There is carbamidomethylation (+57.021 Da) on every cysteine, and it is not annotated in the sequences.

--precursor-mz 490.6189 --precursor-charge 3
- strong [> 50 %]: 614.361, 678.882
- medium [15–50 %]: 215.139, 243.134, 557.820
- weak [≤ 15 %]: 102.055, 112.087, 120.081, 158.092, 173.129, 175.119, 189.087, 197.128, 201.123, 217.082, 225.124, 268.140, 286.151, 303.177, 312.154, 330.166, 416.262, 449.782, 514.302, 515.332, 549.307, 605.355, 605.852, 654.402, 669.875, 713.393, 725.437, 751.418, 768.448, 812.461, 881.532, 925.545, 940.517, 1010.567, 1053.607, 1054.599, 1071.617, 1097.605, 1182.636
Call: IEISELNRVIQR
Match confidence: 99%
Other candidates: nothing close
Molecular formula: C63H112N20O20 | Calculated monoisotopic mass: 1468.8362 Da | Share of listed intensity explained: 94% | Bonds covered: 9 of 11 | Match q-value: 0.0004 | Residues whose order the peaks leave open: L6-R8
Ions assigned: imm E 102.055, imm R-NH3 112.087, y1-NH3 158.092, internal-IS-CO 173.129, y1 175.119, internal-SE-CO 189.087, internal-IS 201.123, a2 215.139, internal-SE 217.082, b2-H2O 225.124, b2 243.134, y2-NH3 286.151, y2 303.177, internal-EIS-H2O 312.154, internal-EIS 330.166, y3 416.262, y7^2+ 449.782, y8^2+ 514.302, y4 515.332, y9-NH3^2+ 549.307, y9^2+ 557.820, y10-H2O^2+ 605.355, y10-NH3^2+ 605.852, y10^2+ 614.361, y5-NH3 654.402, y11-H2O^2+ 669.875, y11^2+ 678.882, y6-NH3 768.448, y7-NH3 881.532, y8-NH3 1010.567, y9-NH3 1097.605

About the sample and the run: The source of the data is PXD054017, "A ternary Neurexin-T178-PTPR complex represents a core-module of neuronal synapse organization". Organisms in this study: Mus musculus and Rattus norvegicus. Enzymatic digestion was performed using trypsin.